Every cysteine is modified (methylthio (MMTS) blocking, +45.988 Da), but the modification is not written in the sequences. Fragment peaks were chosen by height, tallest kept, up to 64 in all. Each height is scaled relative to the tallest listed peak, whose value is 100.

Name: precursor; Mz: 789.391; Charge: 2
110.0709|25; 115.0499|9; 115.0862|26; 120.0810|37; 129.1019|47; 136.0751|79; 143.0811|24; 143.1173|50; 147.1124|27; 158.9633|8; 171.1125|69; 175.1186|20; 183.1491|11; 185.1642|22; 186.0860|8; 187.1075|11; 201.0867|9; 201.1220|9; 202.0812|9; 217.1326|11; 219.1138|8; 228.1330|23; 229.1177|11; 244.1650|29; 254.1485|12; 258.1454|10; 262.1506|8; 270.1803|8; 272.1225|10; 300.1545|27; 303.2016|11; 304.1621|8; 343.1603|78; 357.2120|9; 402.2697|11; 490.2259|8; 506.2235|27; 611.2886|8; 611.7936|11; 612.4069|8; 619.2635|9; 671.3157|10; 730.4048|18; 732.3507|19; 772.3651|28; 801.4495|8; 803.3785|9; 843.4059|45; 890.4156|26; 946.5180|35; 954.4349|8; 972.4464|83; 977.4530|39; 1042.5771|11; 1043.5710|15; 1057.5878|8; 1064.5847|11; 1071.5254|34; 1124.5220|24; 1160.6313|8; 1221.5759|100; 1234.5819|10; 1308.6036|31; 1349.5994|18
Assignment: VAVSPFSSALEGEER, secure, 99%
Calculated monoisotopic mass: 1576.7733 Da; Precursor neutral mass: 1576.767 Da
Fragment matches: 120.0810: imm. F | 143.1173: a2 | 171.1125: b2 | 175.1186: y1 | 258.1454: int AVS | 270.1803: b3 | 300.1545: int LEG | 304.1621: y2 | 357.2120: b4 | 490.2259: y4 | 611.2886: y11^2 | 611.7936: y11^2 M+1 | 619.2635: y5 | 732.3507: y6 | 803.3785: y7 | 890.4156: y8 | 977.4530: y9 | 1124.5220: y10 | 1221.5759: y11 | 1308.6036: y12

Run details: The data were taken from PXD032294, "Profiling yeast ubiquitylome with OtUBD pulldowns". Sample: Saccharomyces cerevisiae. Recorded for this sample: material: whole cell lysate, affinity pulldown eluate; medium: YPD; time: mid-exponential phase. The peptides result from digestion with trypsin. The instrument used was Q Exactive.